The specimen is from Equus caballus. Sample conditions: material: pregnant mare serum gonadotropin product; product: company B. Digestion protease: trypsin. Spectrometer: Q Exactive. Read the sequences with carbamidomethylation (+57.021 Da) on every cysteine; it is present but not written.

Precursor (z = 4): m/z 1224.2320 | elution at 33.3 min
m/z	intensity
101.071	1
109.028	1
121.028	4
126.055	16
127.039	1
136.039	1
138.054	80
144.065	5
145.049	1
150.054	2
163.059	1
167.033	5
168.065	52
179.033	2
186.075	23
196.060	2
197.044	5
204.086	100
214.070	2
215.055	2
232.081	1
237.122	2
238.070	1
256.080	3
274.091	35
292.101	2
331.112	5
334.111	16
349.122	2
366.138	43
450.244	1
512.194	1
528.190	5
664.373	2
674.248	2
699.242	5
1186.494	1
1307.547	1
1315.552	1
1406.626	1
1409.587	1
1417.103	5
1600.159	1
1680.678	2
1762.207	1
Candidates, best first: not identified
Measured neutral mass: 4892.899 Da